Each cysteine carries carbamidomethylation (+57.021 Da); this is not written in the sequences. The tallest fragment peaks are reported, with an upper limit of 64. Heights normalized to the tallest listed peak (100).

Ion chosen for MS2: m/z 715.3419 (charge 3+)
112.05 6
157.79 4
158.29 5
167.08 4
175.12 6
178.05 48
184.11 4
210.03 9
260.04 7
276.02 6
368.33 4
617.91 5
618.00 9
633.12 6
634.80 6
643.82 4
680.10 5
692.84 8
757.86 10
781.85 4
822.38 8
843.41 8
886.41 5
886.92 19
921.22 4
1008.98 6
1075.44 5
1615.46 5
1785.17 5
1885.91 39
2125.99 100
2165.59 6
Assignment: QMLQEMGREPTPEELAER
Assignment confidence: very likely, 90%
Modifications: none; Chemical formula: C88H146N26O32S2; Protein: RNA polymerase sigma factor RpoD (rpoD, P00579); Position in protein: 469-486; Organism: Escherichia coli
Assigned peaks: 175.12: y1+ | 757.86: y13++ | 822.38: y14++ | 843.41: y7+ | 886.41: y15++

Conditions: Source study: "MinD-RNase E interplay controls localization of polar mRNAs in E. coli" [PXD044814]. Source species: Escherichia coli. Conditions of this sample: strain: chi1488 (minicell-producing); material: minicells (cell poles); extract: anti-GFP pull-down of MS2-GFP-bound RNA, on-bead tryptic digest. The peptides come from proteins digested with trypsin. The measurements were made on Q Exactive Plus. The peak lists were processed by MaxQuant, which moves fragments of known charge to their 1+ m/z.